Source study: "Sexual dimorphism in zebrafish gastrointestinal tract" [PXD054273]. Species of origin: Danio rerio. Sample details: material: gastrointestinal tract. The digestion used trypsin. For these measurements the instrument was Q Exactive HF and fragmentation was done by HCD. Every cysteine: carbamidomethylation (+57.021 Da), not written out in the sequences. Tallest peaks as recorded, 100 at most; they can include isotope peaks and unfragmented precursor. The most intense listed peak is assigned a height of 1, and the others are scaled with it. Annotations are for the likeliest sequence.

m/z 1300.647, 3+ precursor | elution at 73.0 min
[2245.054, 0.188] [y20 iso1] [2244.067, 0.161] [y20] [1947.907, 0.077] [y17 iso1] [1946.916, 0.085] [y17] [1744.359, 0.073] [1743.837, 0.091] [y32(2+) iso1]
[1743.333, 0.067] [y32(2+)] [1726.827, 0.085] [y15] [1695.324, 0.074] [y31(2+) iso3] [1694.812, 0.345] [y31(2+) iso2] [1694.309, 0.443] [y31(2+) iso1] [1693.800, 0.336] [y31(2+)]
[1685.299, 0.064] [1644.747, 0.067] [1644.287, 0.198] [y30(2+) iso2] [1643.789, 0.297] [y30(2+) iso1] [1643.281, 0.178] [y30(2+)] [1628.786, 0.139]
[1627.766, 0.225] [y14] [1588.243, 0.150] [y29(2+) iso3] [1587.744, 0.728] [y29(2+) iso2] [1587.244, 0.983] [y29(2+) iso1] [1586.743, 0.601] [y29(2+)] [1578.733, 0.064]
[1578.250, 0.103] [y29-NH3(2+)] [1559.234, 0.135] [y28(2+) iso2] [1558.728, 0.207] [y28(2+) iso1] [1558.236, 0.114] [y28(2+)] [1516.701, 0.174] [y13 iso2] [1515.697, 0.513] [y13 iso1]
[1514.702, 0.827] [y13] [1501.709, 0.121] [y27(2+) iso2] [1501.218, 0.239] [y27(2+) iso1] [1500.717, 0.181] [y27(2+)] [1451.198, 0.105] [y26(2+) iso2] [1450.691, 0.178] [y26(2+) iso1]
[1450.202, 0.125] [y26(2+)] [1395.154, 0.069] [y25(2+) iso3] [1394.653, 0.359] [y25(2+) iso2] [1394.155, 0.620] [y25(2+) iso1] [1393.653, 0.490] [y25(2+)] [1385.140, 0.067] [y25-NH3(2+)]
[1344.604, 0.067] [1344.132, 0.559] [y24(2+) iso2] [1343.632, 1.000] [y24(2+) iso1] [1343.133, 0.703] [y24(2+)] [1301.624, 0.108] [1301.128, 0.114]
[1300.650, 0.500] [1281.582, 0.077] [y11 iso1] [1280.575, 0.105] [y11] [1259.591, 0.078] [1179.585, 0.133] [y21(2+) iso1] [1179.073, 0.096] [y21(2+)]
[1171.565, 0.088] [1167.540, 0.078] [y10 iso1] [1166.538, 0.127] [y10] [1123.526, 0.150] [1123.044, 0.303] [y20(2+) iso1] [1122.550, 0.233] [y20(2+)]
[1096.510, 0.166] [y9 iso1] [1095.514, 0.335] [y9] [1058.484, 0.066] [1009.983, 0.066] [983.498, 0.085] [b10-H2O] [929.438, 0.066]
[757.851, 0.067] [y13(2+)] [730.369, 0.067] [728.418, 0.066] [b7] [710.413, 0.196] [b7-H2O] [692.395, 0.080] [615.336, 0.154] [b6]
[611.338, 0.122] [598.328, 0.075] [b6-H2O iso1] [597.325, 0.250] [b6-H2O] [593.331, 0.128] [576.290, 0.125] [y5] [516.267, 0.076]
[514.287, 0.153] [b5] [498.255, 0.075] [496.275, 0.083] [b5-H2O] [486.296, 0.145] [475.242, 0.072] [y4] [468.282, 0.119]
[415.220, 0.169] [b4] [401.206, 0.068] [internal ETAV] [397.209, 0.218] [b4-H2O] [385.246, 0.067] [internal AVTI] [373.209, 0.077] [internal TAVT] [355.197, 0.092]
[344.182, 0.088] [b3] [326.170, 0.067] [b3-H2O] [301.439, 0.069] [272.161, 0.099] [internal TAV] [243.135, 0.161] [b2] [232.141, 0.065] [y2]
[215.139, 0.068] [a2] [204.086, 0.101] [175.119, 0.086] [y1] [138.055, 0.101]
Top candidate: LETAVTIGDTITPACLPEAGYVLPHNAPCYVTGWGR
ID confidence: 99%
PTMs: only the fixed ones; Elemental formula: C174H267N45O53S2; Bond coverage: 24 of 35; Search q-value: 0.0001; Precursor neutral mass: 3898.919 Da; Order not fixed by the main ion series: L1-E2, P13-C15, P17-A19, G20-Y21, P24-H25, P28-V31, G33-W34